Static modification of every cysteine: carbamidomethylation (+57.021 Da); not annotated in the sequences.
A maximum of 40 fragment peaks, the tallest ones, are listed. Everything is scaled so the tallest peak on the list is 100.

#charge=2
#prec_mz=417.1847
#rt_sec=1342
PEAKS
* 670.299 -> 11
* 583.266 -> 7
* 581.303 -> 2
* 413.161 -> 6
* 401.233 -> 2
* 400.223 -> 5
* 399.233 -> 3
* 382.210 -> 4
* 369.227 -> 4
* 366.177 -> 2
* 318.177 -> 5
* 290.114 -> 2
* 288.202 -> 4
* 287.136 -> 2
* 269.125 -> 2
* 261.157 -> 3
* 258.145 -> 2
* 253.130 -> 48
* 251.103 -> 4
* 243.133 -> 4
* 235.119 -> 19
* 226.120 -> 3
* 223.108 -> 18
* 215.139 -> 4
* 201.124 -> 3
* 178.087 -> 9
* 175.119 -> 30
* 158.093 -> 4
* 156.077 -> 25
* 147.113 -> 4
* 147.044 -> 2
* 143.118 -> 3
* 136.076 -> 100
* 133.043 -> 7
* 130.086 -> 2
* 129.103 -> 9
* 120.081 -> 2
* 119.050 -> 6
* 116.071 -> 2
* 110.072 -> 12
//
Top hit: YSGLCPH
Match probability: 98%
Formula: C36H52N10O11S | Calculated mass: 832.3538 Da | Precursor mass error: +1.3 ppm | Intensity explained: 68% | Protein's organism: Homo sapiens | Residues whose order the peaks leave open: G3-L4
Fragment ions: 156.077 is y1, 253.130 is y2, 413.161 is y3, 583.266 is y5, 670.299 is y6, 251.103 is b2, 235.119 is y2-H2O, 290.114 is b3-H2O, 223.108 is a2, 258.145 is int SGL, 110.072 is imm(H), 133.043 is imm(C(cam)), 136.076 is imm(Y)

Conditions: Material from Homo sapiens was analysed. Sample details: material: liver tissue; method: LC-MS/MS, Q Exactive HF. Ion dissociation was performed by HCD.